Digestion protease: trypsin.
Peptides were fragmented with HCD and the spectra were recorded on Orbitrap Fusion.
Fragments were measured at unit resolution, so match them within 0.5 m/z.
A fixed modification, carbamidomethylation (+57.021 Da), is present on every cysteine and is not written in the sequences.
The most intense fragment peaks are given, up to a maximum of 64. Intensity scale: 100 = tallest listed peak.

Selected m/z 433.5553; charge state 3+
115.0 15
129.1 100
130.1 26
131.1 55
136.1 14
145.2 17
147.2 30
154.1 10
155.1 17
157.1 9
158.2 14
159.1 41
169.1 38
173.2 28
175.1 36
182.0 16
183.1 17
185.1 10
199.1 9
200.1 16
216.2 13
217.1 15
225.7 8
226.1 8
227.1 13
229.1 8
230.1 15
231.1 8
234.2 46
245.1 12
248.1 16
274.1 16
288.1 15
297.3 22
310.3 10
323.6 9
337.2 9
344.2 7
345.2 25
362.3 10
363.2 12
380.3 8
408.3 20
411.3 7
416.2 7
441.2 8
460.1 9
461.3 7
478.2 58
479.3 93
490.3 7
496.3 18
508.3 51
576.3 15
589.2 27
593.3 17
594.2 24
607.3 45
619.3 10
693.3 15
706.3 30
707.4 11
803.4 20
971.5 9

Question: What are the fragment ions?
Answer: 147.2 y_1 +K, 234.2 y_2 +S, 363.2 y_3 +E, 478.2 y_4 +D, 607.3 y_5 +E, 706.3 y_6 +V, 803.4 y_7 +P, 971.5 y_9 +PA, 200.1 b_2 +QA, 496.3 b_5 +KPA, 593.3 b_6 +P, 297.3 b_6²⁺, 411.3 b_8²⁺ +VE, 129.1 y_1-H2O, 217.1 y_2-NH3, 183.1 b_2-NH3, 310.3 b_3-H2O, 408.3 b_4-NH3, 479.3 b_5-NH3, 182.0 b_2-H2O or y_3²⁺, 707.4 y_6 M+1

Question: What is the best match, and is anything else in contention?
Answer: QAKPAPVEDESK (prob. 0.99)

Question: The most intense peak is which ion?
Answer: m/z 129.1 represents y_1-H2O, namely the last residue (K), charge 1+ after loss of water.

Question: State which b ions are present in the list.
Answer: b2, b5, b6 and b8.

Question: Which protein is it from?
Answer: Ribosome biogenesis protein NOP53 (AB1Y20_013265, A0AB34IL11), residues 224 to 235.